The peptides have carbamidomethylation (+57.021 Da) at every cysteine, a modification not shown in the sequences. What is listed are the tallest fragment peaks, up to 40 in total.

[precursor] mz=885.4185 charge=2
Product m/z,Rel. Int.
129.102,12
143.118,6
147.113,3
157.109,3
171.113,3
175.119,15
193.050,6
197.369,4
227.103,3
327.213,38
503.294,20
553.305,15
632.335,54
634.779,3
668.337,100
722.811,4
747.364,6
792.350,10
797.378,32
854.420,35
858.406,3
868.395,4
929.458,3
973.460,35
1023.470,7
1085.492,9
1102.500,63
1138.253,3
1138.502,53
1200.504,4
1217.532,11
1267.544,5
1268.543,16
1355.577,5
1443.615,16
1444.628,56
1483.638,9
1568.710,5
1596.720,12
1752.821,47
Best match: AVRPEDEPEDESQLR [confident, 99%]
Error: -0.2 ppm
Share of listed intensity explained: 66%
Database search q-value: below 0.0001
Taxon: Sordaria macrospora
Neutral mass: 1768.822 Da
Residues the ladder does not order: A1-V2, P4-E5, P8-E9, S12-L14
Ions assigned:
a2: 143.12
y1-H2O: 157.11
b2: 171.11
y1: 175.12
PE internal: 227.10
b3: 327.21
y4: 503.29
b5: 553.31
y5: 632.34
b6: 668.34
y6: 747.36
b7: 797.38
y8: 973.46
b9: 1023.47
y9: 1102.50
b10: 1138.50
y10-NH3: 1200.50
y10: 1217.53
b11: 1267.54
y12: 1443.62

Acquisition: The sample material stems from Sordaria macrospora. Sample details: strain: R19027 (wild type); genotype: wild type; genome: PRJNA391581; material: mycelium; time: 7 days; medium: BMM liquid medium; method: trypsin digestion, pH 8. The sample was digested using trypsin.